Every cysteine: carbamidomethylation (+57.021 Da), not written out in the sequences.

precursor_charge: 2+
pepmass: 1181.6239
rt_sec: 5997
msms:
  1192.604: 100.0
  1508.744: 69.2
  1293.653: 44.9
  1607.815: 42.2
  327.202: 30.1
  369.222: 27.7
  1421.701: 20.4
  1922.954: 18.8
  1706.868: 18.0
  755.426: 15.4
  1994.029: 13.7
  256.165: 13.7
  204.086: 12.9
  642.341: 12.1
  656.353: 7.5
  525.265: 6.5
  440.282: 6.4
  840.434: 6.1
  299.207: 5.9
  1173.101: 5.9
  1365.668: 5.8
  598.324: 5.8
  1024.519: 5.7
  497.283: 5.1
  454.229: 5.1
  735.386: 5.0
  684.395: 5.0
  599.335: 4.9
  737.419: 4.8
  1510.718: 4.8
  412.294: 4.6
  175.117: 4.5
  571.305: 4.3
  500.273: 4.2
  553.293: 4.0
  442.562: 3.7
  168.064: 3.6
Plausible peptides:
#1 LAAAISEVVSQTPASTTHTGAPPR (high, 99%)
Mods: none; Elemental formula: C101H168N30O35; Precursor mass error: +1.9 ppm; Intensity explained: 84%; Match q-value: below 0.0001; Neutral mass: 2361.233 Da
Matched peaks: y1 = 175.117, y3 = 369.222, y5 = 497.283, y6 = 598.324, y7 = 735.386, y10 = 1024.519, y12 = 1192.604, y13 = 1293.653, y14 = 1421.701, y15 = 1508.744, y16 = 1607.815, y17 = 1706.868, b3 = 256.165, b4 = 327.202, b5 = 440.282, b7 = 656.353, b8 = 755.426, b20 = 1922.954, b21 = 1994.029, b8-18 = 737.419, a4 = 299.207, precursor-17^2 = 1173.101

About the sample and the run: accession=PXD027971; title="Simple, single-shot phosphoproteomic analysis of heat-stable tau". Species in the dataset: Macaca mulatta and Rattus norvegicus. Conditions of this sample: material: dorsolateral prefrontal cortex; time: 15.5 years of age; age group: young; extract: heat-stable fraction, total lysate (unenriched). The protease here was trypsin. Note that the instrument was Q Exactive.